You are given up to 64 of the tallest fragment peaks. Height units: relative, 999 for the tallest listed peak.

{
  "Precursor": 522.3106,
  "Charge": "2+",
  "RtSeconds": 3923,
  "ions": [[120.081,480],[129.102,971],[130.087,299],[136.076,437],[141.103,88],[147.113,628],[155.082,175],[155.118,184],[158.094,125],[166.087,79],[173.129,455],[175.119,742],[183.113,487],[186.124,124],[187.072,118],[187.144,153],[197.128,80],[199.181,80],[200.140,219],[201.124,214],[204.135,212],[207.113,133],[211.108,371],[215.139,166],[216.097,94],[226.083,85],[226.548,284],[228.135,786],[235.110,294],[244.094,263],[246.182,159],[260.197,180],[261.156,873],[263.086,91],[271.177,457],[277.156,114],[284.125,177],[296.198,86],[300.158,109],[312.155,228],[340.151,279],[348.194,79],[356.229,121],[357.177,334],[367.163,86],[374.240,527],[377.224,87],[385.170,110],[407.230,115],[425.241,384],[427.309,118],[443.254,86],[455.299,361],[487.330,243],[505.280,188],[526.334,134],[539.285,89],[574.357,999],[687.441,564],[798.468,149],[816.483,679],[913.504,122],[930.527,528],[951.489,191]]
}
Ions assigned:
147.113  y1
204.135  y2
261.156  y3
374.240  y4
487.330  y5
574.357  y6
687.441  y7
816.483  y8
930.527  y9
228.135  b2
357.177  b3
129.102  y1-H2O
130.087  y1-NH3
186.124  y2-H2O
356.229  y4-H2O
798.468  y8-H2O
913.504  y9-NH3
211.108  b2-NH3
340.151  b3-NH3
539.285  b5-H2O
200.140  a2
173.129  LS-CO internal
183.113  LS-H2O internal
201.124  LS internal
216.097  NE-CO internal
226.083  NE-H2O internal
244.094  NE internal
443.254  ELSL internal
Rank 1: LNELSLLGGK
Confidence: very strong, 99%
Next best: -
PTMs: none | Molecular formula: C46H82N12O15 | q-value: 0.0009 | Protein: Oligoendopeptidase, pepF/M3 family (Ferpe_1906, H9UEL2) | Protein positions: 56-65 | Neutral mass: 1042.607 Da | Stretches of unproven order: none

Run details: The sample was taken from Fervidobacterium pennivorans DSM 9078. The sample: strain: DSM 9078; genome: CP003260. Enzyme: trypsin. Instrument for these spectra: Orbitrap Exploris 480.